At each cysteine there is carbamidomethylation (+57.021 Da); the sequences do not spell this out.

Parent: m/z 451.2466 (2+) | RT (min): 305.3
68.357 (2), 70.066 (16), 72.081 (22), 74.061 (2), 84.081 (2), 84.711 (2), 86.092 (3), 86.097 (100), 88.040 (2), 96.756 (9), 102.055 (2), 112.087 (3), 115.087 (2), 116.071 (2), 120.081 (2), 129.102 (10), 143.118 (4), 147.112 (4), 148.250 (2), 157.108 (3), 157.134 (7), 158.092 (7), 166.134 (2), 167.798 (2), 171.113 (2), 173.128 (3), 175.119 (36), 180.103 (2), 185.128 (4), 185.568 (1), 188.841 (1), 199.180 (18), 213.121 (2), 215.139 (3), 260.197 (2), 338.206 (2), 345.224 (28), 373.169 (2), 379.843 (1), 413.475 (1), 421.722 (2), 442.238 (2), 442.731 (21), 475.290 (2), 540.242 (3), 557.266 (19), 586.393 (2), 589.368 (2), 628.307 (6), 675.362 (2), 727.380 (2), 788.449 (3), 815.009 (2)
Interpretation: RGEVDAVR
How sure: highly likely, 90%
Also possible: n/a
Modified residues: none
Matched intensity: 40%
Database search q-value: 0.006
Protein match: Uncharacterized protein (TRIADDRAFT_21132, B3RNY6)
Residues: 95-102
Observed mass: 900.479 Da
Annotation:
m/z 175.119: y1 +R
m/z 345.224: y3 +AV
m/z 442.238: b4
m/z 557.266: b5 +D
m/z 628.307: b6 +A
m/z 727.380: b7 +V
m/z 157.108: y1-18
m/z 158.092: y1-17
m/z 540.242: b5-17
m/z 442.731: p-17^2
m/z 72.081: imm(V)
m/z 88.040: imm(D)
m/z 102.055: imm(E)
m/z 112.087: imm(R-17)

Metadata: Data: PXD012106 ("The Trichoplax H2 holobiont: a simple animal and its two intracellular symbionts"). The sample was taken from Trichoplax sp. H2. Sample details: material: whole animals. The peptides come from proteins digested with trypsin. Fragmentation by HCD; spectra measured on Q Exactive.